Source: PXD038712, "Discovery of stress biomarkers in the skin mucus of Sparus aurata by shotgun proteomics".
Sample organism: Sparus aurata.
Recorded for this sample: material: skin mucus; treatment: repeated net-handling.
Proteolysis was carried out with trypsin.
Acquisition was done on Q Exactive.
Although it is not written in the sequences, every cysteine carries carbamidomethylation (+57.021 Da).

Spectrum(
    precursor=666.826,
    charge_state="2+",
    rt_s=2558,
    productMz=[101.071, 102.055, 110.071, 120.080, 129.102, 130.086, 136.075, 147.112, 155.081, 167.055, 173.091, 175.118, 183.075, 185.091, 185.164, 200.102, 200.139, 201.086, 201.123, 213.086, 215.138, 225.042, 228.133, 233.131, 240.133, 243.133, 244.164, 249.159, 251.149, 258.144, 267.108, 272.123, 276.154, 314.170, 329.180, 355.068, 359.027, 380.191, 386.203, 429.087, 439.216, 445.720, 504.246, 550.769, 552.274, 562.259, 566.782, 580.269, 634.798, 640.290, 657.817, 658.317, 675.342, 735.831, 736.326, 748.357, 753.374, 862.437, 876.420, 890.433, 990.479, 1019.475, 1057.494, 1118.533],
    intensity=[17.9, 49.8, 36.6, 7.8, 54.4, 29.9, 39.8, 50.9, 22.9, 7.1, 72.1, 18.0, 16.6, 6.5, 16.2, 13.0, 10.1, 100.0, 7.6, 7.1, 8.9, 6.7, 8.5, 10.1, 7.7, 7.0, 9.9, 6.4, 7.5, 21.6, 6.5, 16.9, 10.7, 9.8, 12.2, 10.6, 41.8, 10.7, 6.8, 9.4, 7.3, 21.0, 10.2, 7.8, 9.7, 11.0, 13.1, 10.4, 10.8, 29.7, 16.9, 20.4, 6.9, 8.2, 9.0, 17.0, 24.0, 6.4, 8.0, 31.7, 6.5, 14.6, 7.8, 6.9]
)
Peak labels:
ion	m/z
y1 +K	147.112
y2 +E	276.154
y3 +Y	439.216
y5 +SN	640.290
y6 +L	753.374
y7 +H	890.433
y7++	445.720
y8 +E	1019.475
y9++ +L	566.782
b2 +EA	201.086
b3 +L	314.170
b5 +EH	580.269
b9	1057.494
y1-H2O	129.102
y1-NH3	130.086
y2-H2O	258.144
b2-H2O	183.075
b5-H2O	562.259
b6-H2O	675.342
b8-H2O	876.420
a1	102.055
a2	173.091
a5	552.274
precursor-H2O++	657.817
internal LS	201.123
internal LE-CO	215.138
internal LE	243.133
internal HL	251.149
internal EH	267.108
internal LEH	380.191
immonium H	110.071
immonium Y	136.075
precursor-H2O++ iso1	658.317
Possible peptides:
  EALEHLSNYEK | almost certain
Mods: none
Share of listed intensity explained: 68%
Bonds covered: 8 of 10
Source protein: N-alpha-acetyltransferase 15, NatA auxiliary subunit (NAA15, A0A671YSV6)
Position in protein: 246-256
Species: Sparus aurata